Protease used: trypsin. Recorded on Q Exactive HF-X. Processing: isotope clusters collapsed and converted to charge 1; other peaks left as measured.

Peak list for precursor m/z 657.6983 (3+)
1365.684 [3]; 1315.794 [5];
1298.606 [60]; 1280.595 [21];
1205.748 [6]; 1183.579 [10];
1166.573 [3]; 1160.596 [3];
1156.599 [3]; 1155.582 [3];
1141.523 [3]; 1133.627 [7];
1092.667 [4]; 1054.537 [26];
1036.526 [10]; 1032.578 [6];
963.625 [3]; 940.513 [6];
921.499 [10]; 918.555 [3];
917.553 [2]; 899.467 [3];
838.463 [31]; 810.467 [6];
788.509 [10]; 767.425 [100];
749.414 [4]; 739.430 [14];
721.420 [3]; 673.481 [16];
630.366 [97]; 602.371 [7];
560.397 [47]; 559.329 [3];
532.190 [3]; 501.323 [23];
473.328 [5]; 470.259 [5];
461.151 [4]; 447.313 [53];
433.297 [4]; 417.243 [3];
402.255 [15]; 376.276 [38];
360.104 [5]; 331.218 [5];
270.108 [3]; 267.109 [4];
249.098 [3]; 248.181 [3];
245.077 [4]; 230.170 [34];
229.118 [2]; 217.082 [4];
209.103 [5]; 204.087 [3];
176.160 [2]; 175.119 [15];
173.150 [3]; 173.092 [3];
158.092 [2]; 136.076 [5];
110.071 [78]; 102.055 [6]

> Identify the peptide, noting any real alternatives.
1. [+229.1629]-TAVEHATDEDILAK[+229.1629]: confident, 99%

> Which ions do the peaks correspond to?
E immonium at 102.055, H immonium at 110.071, int(AT) at 173.092, int(HA) at 209.103, int(TD) at 217.082, int(VE) at 229.118, intact tag at 230.170, int(DE) at 245.077, int(EH-18) at 249.098, int(EH) at 267.109, b1 at 331.218, int(DED) at 360.104, y1 at 376.276, b2 at 402.255, y2 at 447.313, int(TDED) at 461.151, b7^2 at 470.259, a3 at 473.328, b3 at 501.323, y3 at 560.397, a4 at 602.371, b4 at 630.366, y4 at 673.481, a5 at 739.430, b5-18 at 749.414, b5 at 767.425, y5 at 788.509, a6 at 810.467, b6 at 838.463, y6 at 917.553, b7-18 at 921.499, y7 at 1032.578, b8-18 at 1036.526, b8 at 1054.537, y8 at 1133.627, a9 at 1155.582, b9 at 1183.579, b10-18 at 1280.595, b10 at 1298.606

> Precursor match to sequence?
Calc. m/z 657.6981, error +0.2 ppm.

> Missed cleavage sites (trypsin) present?
None were missed.